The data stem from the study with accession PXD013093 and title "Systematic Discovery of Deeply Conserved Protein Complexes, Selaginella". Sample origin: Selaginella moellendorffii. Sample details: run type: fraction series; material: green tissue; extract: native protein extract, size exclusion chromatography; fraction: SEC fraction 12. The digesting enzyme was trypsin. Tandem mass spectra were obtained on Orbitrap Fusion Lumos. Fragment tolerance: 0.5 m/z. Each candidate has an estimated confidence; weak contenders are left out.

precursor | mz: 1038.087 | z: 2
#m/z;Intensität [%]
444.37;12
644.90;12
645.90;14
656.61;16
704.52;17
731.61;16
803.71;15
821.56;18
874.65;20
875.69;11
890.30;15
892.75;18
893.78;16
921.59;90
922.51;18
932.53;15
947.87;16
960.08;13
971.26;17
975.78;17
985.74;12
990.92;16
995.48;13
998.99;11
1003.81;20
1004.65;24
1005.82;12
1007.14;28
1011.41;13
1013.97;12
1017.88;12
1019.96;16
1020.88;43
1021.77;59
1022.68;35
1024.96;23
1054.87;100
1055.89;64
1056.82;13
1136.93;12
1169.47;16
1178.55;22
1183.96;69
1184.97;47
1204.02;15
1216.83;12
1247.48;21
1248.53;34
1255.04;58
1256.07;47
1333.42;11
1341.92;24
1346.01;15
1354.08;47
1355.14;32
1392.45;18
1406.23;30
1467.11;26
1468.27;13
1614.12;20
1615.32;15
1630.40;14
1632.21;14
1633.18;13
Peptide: STSAVYIVAEPLLSSLPTVK
Estimated confidence: probable, 90%
Runners-up: none in contention
Chemical formula: C95H159N21O30; Theoretical neutral mass: 2074.1562 Da; Explained intensity: 51%; Bonds covered: 7 of 19; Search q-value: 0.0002; Measured neutral mass: 2074.159 Da; Order not shown by the fragments: S1-Y6, P11-L13, S14-L16, P17-K20
Labelled peaks:
1054.87 → y10
1183.96 → y11
1055.89 → y10 isotope
1021.77 → b10
1255.04 → y12
1184.97 → y11 isotope
1256.07 → y12 isotope
1354.08 → y13
1022.68 → b10 isotope
1355.14 → y13 isotope
1467.11 → y14
1003.81 → b10-H2O
874.65 → b9-H2O
1614.12 → b16-H2O
892.75 → b9
821.56 → b8
704.52 → b7-H2O
731.61 → y7
803.71 → b8-H2O
1632.21 → b16
1633.18 → b16 isotope
1468.27 → y14 isotope
444.37 → y4
875.69 → b9-H2O isotope